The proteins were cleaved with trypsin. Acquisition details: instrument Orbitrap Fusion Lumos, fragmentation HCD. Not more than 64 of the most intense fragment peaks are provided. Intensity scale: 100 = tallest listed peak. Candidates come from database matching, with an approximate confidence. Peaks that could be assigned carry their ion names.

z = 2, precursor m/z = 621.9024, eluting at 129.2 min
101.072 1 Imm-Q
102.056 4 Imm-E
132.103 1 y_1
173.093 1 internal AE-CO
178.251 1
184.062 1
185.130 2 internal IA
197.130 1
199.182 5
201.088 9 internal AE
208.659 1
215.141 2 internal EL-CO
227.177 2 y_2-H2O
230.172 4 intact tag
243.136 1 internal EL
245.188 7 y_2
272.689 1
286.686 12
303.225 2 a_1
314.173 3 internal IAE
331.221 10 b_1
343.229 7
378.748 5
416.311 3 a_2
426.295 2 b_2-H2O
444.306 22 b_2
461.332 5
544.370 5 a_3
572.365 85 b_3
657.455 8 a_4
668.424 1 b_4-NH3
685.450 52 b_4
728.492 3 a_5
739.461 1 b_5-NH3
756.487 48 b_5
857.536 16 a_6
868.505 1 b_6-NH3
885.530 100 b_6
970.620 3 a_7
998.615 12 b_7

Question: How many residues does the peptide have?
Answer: 9 residues.

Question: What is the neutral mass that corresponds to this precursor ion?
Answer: 1241.790 Da, i.e. (m/z − 1.00728) × 2.

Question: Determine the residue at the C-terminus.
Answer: Residue: leucine or isoleucine (L/I).

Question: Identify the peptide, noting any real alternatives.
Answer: (+229.16)-TIQIAELLL [99%]

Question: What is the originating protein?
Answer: Aspartate-semialdehyde dehydrogenase (asd, B8FQZ0), residues 321 to 329.

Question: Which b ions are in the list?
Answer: b1, b2, b3, b4, b5, b6 and b7.